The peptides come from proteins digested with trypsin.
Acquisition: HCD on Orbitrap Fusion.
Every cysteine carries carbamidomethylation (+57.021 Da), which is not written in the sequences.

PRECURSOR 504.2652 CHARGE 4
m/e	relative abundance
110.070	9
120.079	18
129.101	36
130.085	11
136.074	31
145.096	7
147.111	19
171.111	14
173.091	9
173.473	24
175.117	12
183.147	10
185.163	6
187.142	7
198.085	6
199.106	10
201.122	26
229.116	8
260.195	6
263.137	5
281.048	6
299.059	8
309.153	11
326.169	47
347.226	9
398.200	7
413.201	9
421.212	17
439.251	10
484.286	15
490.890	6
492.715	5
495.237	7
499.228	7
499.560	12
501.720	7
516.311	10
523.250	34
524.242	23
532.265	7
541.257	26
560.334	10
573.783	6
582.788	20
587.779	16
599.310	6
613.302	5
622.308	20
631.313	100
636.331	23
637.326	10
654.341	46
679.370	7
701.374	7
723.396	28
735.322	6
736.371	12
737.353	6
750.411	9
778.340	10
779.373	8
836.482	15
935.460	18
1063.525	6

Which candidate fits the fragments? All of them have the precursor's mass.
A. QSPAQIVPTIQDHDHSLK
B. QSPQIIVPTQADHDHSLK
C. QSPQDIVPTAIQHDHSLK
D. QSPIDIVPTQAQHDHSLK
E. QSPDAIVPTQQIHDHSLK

QSPIDIVPTQAQHDHSLK, option D. Matched b and y ions per candidate: 6 for A, 6 for B, 6 for C, 14 for D and 6 for E.

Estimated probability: 99%
Annotated peaks: imm H 110.07 | y1-H2O 129.10 | y1-NH3 130.09 | y1 147.11 | int PT-CO 171.11 | b2-H2O 198.09 | int PT 199.11 | int SL 201.12 | int ID 229.12 | y2 260.20 | int PID 326.17 | y3 347.23 | int PTQA 398.20 | int SPID 413.20 | y11+++ 421.21 | int PIDI 439.25 | y4 484.29 | b5-H2O 523.25 | y9++ 532.27 | b5 541.26 | y10-H2O++ 573.78 | y10++ 582.79 | y5 599.31 | y11-H2O++ 622.31 | y11++ 631.31 | b6-H2O 636.33 | b6 654.34 | y6 736.37 | y8 935.46 | y9 1063.53